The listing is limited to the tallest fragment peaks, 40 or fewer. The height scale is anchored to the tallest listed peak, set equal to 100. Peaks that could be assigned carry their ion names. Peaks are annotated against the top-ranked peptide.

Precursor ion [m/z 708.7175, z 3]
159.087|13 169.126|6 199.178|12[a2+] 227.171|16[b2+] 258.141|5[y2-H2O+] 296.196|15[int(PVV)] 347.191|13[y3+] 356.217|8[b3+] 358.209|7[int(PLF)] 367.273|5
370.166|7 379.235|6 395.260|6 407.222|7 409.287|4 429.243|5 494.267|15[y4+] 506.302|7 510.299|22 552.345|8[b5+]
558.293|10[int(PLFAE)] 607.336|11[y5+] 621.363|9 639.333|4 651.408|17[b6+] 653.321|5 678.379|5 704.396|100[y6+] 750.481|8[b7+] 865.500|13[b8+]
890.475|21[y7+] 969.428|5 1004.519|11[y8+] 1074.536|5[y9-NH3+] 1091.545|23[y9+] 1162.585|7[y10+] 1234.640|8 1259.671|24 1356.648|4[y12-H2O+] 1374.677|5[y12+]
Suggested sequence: LLEPVVVDPASNWPLFAEK [0.99]
Modified residues: none
Theoretical neutral mass: 2123.1303 Da
Precursor error: +0.2 ppm
Intensity explained: 69%
Backbone bonds with an ion: 14 of 18
Precursor neutral mass: 2123.131 Da
Order not fixed by the main ion series: P4-V5, A17-K19

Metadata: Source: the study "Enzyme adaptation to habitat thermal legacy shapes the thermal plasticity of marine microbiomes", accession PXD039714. Experimental condition: organism: marine sediment microbial community; material: marine sediment proteome. Proteins were subjected to digestion with trypsin. Analysis was carried out on TripleTOF 5600.